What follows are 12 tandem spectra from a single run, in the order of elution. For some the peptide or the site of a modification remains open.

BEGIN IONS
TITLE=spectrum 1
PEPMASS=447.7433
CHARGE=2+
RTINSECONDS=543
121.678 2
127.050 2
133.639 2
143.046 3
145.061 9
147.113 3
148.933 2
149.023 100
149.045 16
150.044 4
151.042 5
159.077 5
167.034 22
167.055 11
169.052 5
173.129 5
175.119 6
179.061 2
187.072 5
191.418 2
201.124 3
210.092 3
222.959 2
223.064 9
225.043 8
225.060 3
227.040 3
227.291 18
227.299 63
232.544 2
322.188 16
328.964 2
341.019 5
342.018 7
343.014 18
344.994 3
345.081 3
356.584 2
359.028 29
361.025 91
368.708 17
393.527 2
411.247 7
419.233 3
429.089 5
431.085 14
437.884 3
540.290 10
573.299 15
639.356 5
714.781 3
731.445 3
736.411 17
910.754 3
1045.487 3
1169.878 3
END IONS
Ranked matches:
  GTPVEHVR (confidence 0.90)
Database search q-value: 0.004
Peak assignments: {"175.119": "y1+", "411.247": "y3+", "540.290": "y4+", "639.356": "y5+", "736.411": "y6+", "368.708": "y6++", "419.233": "y7++", "159.077": "b2+"}

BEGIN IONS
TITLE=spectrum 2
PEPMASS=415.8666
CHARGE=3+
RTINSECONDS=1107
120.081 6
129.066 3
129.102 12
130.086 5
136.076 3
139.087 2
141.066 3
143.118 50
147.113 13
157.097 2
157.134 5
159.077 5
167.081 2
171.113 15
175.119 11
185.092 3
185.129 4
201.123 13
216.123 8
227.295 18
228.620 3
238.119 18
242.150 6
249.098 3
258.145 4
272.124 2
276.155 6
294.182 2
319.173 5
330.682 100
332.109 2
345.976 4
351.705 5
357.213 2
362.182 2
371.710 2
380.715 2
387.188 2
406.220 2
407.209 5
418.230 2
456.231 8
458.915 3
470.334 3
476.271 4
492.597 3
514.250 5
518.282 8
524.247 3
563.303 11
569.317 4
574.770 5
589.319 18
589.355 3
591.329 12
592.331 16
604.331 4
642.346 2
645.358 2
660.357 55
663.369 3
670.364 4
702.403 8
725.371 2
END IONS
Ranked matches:
  PTDDFTLHSGR (confidence 0.85)
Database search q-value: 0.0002
Peak assignments: {"175.119": "y1+", "319.173": "y3+", "456.231": "y4+", "228.620": "y4++", "569.317": "y5+", "670.364": "y6+", "524.247": "y9++", "574.770": "y10++", "276.155": "y5-H2O++", "171.113": "a2+", "120.081": "imm(F)"}

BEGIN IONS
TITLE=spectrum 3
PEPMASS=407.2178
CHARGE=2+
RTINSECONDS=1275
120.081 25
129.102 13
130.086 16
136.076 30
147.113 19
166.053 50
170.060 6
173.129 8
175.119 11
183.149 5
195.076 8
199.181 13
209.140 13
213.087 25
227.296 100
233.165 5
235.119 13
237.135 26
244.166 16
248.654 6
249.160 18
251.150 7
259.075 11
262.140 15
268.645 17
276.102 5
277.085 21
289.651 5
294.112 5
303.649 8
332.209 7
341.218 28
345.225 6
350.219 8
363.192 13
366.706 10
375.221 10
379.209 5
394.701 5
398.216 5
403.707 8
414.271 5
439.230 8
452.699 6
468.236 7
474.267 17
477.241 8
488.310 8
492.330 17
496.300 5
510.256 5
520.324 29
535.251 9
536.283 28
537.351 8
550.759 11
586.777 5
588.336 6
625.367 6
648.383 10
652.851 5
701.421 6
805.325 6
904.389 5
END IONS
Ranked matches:
  HVIGLQM[Oxidation] (confidence 0.95)
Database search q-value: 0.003
Peak assignments: {"166.053": "y1+", "294.112": "y2+", "237.135": "b2+", "350.219": "b3+", "520.324": "b5+", "648.383": "b6+", "276.102": "y2-H2O+", "277.085": "y2-NH3+", "332.209": "b3-H2O+", "209.140": "a2+", "492.330": "a5+", "375.221": "precursor-CH4SO++", "398.216": "precursor-H2O++"}

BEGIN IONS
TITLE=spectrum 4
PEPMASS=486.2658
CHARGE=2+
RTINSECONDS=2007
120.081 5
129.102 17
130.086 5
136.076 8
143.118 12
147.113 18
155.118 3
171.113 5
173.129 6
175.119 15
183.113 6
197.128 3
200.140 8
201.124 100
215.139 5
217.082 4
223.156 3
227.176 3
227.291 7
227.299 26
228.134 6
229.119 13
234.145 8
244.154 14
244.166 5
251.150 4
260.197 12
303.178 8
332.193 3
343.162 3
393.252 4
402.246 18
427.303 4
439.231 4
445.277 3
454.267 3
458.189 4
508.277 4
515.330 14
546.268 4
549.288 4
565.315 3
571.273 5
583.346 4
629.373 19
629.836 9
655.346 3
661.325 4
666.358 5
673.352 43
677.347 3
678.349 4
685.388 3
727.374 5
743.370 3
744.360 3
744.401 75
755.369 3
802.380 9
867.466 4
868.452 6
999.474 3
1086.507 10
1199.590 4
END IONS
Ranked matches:
  KSSSISSFK isolated at M+1 (confidence 0.35)
  AGVAHSKSSK (confidence 0.20)
Another sequence also explains some of the peaks.
Peak assignments for the first candidate: {"147.113": "y1+", "677.347": "b7+", "129.102": "y1-H2O+", "130.086": "y1-NH3+", "120.081": "imm(F)", "678.349": "b7+ isotope"}

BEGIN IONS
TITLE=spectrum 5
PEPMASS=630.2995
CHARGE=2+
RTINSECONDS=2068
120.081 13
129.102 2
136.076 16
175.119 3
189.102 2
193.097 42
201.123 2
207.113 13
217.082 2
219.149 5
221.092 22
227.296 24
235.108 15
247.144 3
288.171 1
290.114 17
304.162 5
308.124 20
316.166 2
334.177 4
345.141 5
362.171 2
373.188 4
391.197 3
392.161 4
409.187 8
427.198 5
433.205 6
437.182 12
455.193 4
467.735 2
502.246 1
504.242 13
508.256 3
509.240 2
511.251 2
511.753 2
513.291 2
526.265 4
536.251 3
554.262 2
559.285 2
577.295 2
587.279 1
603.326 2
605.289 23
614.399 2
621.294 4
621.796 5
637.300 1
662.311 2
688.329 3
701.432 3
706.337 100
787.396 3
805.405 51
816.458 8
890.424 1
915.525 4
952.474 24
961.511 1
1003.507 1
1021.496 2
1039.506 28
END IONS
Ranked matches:
  GYSFVTTAERE (confidence 0.99)
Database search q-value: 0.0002
Peak assignments: {"304.162": "y2+", "433.205": "y3+", "504.242": "y4+", "605.289": "y5+", "706.337": "y6+", "805.405": "y7+", "952.474": "y8+", "1039.506": "y9+", "221.092": "b2+", "308.124": "b3+", "455.193": "b4+", "554.262": "b5+", "587.279": "y5-H2O+", "688.329": "y6-H2O+", "787.396": "y7-H2O+", "467.735": "y8-H2O++", "1021.496": "y9-H2O+", "511.251": "y9-H2O++", "290.114": "b3-H2O+", "437.182": "b4-H2O+", "536.251": "b5-H2O+", "637.300": "b6-H2O+", "193.097": "a2+", "427.198": "a4+", "526.265": "a5+", "621.294": "precursor-H2O++", "201.123": "int. VT", "207.113": "int. SF-CO", "219.149": "int. FV-CO", "235.108": "int. SF", "247.144": "int. FV", "316.166": "int. SFV-H2O", "334.177": "int. SFV", "120.081": "imm(F)", "136.076": "imm(Y)", "511.753": "y9-H2O++ isotope", "621.796": "precursor-H2O++ isotope"}

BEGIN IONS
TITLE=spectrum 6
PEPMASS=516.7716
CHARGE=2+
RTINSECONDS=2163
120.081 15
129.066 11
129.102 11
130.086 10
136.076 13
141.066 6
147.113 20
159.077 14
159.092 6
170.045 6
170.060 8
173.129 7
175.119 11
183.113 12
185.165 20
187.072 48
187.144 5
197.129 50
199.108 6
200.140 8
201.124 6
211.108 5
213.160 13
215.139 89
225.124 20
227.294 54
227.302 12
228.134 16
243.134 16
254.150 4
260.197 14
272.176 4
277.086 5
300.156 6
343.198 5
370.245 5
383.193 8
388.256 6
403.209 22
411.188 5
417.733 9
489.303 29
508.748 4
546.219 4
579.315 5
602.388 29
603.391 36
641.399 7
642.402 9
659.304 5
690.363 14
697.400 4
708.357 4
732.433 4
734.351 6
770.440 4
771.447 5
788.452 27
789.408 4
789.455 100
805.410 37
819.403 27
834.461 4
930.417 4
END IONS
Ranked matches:
  INPEDGFIK (confidence 0.99)
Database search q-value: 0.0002
Peak assignments: {"147.113": "y1+", "260.197": "y2+", "579.315": "y5+", "708.357": "y6+", "805.410": "y7+", "403.209": "y7++", "228.134": "b2+", "129.102": "y1-H2O+", "130.086": "y1-NH3+", "211.108": "b2-NH3+", "200.140": "a2+", "120.081": "imm(F)"}

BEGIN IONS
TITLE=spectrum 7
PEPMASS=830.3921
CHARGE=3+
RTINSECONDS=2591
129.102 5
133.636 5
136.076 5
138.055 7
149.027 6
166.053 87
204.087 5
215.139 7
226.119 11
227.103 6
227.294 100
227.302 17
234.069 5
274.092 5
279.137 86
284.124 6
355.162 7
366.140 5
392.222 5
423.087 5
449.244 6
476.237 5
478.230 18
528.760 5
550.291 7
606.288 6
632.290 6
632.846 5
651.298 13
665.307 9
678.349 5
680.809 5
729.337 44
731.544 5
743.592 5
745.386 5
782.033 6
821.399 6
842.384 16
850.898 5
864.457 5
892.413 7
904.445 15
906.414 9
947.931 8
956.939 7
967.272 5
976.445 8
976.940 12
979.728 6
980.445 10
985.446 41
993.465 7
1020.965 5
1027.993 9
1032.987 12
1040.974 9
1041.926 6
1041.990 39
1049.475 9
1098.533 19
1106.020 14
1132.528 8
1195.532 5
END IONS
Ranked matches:
  GAPPPGEPGLSHSGSEQPEQTGLLM[Oxidation] (confidence 0.90)
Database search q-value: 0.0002
Peak assignments: {"166.053": "y1+", "279.137": "y2+", "392.222": "y3+", "449.244": "y4+", "550.291": "y5+", "678.349": "y6+", "904.445": "y8+", "1132.528": "y22++", "226.119": "b3+", "606.288": "b7+", "729.337": "b16++", "906.414": "b19++", "1020.965": "b21++", "1049.475": "b22++", "1106.020": "b23++", "215.139": "y2-CH4SO+", "1040.974": "b22-NH3++", "284.124": "int. PGE", "355.162": "int. EQP", "478.230": "int. PPPGE"}

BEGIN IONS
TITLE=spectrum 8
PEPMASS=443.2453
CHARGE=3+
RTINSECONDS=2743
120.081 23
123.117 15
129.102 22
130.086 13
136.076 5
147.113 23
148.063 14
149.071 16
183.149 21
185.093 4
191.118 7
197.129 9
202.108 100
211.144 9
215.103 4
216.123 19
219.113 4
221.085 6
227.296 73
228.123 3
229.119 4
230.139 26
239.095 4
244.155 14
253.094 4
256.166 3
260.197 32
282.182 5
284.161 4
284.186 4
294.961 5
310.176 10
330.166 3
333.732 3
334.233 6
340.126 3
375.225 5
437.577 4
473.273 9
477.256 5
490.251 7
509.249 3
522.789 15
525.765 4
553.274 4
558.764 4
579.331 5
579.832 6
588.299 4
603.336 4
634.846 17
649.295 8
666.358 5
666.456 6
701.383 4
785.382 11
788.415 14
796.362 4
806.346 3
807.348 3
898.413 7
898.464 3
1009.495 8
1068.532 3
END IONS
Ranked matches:
  ST[Dehydrated]IGRDLIDDLK (confidence 0.45)
  S[Dehydrated]TIGRDLIDDLK (confidence 0.40)
The peaks do not settle the modification site.
Peak assignments for the first candidate: {"147.113": "y1+", "260.197": "y2+", "375.225": "y3+", "490.251": "y4+", "603.336": "y5+", "522.789": "y9++", "579.331": "y10++", "284.161": "b3+", "477.256": "b9++", "1068.532": "b10+", "129.102": "y1-H2O+", "130.086": "y1-NH3+", "525.765": "b10-H2O++", "256.166": "a3+", "579.832": "y10++ isotope"}

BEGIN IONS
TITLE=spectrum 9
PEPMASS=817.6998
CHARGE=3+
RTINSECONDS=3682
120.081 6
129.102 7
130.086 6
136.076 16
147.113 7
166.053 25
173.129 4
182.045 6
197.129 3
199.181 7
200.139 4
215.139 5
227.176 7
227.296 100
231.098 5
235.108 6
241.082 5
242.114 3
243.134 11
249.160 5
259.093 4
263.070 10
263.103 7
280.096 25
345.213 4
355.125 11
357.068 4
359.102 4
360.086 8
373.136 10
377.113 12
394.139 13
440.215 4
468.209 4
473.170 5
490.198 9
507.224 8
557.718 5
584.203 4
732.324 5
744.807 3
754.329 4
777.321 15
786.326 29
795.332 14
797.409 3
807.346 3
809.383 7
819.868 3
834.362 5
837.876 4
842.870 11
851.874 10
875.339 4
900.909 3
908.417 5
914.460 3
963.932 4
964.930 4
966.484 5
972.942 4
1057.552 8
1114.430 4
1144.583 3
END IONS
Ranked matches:
  EENLSMHQM[Dioxidation]LDQTLLELNNM[Oxidation] (confidence 0.60)
  EENLSM[Dioxidation]HQMLDQTLLELNNM[Oxidation] (confidence 0.25)
The peaks do not settle the modification site.
Peak assignments for the first candidate: {"166.053": "y1+", "280.096": "y2+", "394.139": "y3+", "507.224": "y4+", "259.093": "b2+", "373.136": "b3+", "744.807": "b12++", "795.332": "b13++", "851.874": "b14++", "908.417": "b15++", "972.942": "b16++", "263.070": "y2-NH3+", "377.113": "y3-NH3+", "490.198": "y4-NH3+", "732.324": "y6-NH3+", "241.082": "b2-H2O+", "355.125": "b3-H2O+", "468.209": "b4-H2O+", "1114.430": "b9-H2O+", "557.718": "b9-H2O++", "786.326": "b13-H2O++", "842.870": "b14-H2O++", "963.932": "b16-H2O++", "231.098": "a2+", "197.129": "int. TL-H2O", "199.181": "int. LL-CO", "215.139": "int. TL", "227.176": "int. LL", "243.134": "int. LE"}

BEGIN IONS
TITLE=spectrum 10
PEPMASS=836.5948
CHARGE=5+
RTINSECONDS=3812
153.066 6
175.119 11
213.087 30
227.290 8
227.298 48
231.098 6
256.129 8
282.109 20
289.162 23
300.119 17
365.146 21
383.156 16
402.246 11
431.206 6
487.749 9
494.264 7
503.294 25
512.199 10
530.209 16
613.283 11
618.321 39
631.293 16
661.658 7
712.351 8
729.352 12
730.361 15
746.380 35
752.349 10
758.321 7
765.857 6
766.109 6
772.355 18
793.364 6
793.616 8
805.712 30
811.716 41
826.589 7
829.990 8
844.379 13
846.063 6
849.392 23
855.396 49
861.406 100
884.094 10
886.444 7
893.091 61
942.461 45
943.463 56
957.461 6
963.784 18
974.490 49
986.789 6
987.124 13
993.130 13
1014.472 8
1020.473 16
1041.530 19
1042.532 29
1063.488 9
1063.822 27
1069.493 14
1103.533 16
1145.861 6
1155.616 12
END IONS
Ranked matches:
  EQGLRDIASTPHELYRN[Deamidated]DYATMLPDSTEIDQDTINR (confidence 0.50)
  EQ[Deamidated]GLRDIASTPHELYRNDYATMLPDSTEIDQDTINR (confidence 0.25)
  EQGLRDIASTPHELYRNDYATMLPDSTEIDQDTINR isolated at M+1 (confidence 0.05)
Peak assignments for the first candidate: {"175.119": "y1+", "289.162": "y2+", "402.246": "y3+", "503.294": "y4+", "618.321": "y5+", "746.380": "y6+", "861.406": "y7+", "431.206": "y7++", "974.490": "y8+", "487.749": "y8++", "1103.533": "y9+", "752.349": "y13++", "729.352": "y6-NH3+", "844.379": "y7-NH3+", "957.461": "y8-NH3+", "282.109": "int. PDS-H2O", "300.119": "int. PDS", "530.209": "int. PDSTE"}

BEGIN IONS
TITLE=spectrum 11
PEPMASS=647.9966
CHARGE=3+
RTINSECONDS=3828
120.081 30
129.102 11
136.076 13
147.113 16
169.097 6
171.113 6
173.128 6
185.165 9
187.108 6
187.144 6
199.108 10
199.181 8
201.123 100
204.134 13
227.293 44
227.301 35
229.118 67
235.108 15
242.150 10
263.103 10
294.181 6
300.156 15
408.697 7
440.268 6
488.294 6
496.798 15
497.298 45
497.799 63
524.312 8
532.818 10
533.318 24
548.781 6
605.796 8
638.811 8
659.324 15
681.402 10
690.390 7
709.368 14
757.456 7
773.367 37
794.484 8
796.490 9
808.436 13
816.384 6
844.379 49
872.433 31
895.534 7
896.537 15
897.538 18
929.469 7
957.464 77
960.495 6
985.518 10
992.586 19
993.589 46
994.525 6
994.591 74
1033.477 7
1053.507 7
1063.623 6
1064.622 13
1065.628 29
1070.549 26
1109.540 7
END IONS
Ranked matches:
  DVERTDGALLVNAM[Oxidation]FFK (confidence 0.90)
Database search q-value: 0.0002
Peak assignments: {"147.113": "y1+", "294.181": "y2+", "659.324": "y5+", "773.367": "y6+", "872.433": "y7+", "985.518": "y8+", "844.379": "b8+", "957.464": "b9+", "1070.549": "b10+", "129.102": "y1-H2O+", "709.368": "y6-CH4SO+", "808.436": "y7-CH4SO+", "816.384": "b15-NH3++", "187.108": "a2+", "929.469": "a9+", "242.150": "int. GAL", "120.081": "imm(F)"}

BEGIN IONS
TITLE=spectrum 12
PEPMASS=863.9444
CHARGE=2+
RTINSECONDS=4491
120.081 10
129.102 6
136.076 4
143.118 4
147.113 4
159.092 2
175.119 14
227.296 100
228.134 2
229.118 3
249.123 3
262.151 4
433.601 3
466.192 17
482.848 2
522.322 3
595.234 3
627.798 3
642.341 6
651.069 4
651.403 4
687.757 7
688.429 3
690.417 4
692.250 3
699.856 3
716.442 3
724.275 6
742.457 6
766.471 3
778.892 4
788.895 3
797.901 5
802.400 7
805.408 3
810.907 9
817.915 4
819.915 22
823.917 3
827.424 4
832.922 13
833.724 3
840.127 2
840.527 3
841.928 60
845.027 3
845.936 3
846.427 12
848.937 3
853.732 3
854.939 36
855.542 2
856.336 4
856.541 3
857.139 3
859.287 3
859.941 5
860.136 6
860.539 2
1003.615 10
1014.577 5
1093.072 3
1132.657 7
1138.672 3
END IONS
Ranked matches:
  GLGTDEESILTLLTSR, carrying a sodium ion in place of a proton (+21.982 Da) at an undetermined site (confidence 0.90)
Peak assignments: {"175.119": "y1+", "262.151": "y2+", "690.417": "y6+", "1003.615": "y9+", "1132.657": "y10+", "699.856": "y12++", "778.892": "y14++", "228.134": "b3+", "466.192": "b5+", "595.234": "b6+", "724.275": "b7+", "143.118": "a2+", "854.939": "precursor-H2O++"}

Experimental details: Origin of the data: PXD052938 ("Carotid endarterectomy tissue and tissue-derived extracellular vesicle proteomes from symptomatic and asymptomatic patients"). This one is from Homo sapiens. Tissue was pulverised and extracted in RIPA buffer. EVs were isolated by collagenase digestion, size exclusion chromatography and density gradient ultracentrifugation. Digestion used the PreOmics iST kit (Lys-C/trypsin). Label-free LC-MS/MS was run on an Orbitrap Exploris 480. Cleavage enzyme: trypsin. Instrument used: Orbitrap Exploris 480. Fragmentation used: HCD.